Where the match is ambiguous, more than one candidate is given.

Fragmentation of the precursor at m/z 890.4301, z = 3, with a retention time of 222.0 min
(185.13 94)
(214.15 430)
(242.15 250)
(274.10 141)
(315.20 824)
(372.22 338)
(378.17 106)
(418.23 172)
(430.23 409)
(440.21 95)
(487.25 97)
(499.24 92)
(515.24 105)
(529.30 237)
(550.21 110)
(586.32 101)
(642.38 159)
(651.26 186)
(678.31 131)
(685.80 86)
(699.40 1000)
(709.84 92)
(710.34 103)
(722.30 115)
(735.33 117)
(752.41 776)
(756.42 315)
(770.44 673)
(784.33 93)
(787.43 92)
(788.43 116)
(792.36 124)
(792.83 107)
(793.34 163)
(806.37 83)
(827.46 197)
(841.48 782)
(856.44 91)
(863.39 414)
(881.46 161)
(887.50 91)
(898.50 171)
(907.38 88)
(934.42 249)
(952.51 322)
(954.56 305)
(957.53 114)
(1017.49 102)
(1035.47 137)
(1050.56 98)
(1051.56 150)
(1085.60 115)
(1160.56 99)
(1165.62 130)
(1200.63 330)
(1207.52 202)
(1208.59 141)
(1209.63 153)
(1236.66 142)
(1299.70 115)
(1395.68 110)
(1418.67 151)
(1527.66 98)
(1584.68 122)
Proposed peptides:
- (cam)-AISEGYNAATGDYVDMLAAGIVDPAK (confidence 65%)
Identified fragments: int(LA) at 185.13 | a2 at 214.15 | b2 at 242.15 | int(SEG) at 274.10 | y3 at 315.20 | int(DYV) at 378.17 | y4 at 430.23 | b4-H2O at 440.21 | a5 at 487.25 | b5 at 515.24 | y5 at 529.30 | y6 at 642.38 | b6 at 678.31 | y7 at 699.40 | y8 at 770.44 | b7 at 792.36 | y9 at 841.48 | b8 at 863.39 | b9 at 934.42 | y10 at 954.56 | b10 at 1035.47 | y11 at 1085.60 | y12 at 1200.63 | b12 at 1207.52 | y13 at 1299.70 | b15 at 1584.68

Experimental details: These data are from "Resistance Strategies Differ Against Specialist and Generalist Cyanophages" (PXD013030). The sample: organism: Synechococcus; treatment: cyanophage infection. The peptides result from digestion with trypsin. Mass spectrometer Q Exactive, fragmentation HCD.